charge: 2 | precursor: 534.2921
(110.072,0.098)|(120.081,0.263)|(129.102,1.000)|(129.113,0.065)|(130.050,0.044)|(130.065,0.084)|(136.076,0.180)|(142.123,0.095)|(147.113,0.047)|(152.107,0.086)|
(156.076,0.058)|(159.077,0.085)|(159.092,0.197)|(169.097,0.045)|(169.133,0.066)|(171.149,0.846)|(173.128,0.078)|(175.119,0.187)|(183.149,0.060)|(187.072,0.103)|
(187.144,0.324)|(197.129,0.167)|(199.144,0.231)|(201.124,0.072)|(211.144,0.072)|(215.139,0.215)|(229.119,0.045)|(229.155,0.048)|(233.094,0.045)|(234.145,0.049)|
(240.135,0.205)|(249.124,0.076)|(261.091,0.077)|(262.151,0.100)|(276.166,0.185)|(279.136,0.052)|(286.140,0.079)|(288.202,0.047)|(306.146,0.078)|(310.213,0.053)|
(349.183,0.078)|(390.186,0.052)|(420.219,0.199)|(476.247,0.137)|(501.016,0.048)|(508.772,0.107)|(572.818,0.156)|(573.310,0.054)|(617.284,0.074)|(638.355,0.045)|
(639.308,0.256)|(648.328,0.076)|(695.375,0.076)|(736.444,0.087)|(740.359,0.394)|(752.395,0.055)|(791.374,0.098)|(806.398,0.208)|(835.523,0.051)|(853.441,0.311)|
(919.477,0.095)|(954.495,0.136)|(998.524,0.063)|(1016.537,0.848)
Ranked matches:
1. LTLTYAETR - 0.99
Molecular formula: C47H78N12O16
Calculated mass: 1066.5659 Da
Precursor mass error: +3.5 ppm
Backbone bonds with an ion: 7 of 8
Precursor neutral mass: 1066.570 Da
Order taken from the database: A6-E7
Assigned peaks: y1 +R at 175.119 | y2 +T at 276.166 | y4 +AE at 476.247 | y5 +Y at 639.308 | y6 +T at 740.359 | y7 +L at 853.441 | y8 +T at 954.495 | b2 +LT at 215.139 | b2-H2O at 197.129 | b3-H2O at 310.213 | a2 at 187.144 | R immonium at 129.113 | Y immonium at 136.076

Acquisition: Proteins were digested with trypsin. For these measurements the instrument was Q Exactive and fragmentation was done by HCD.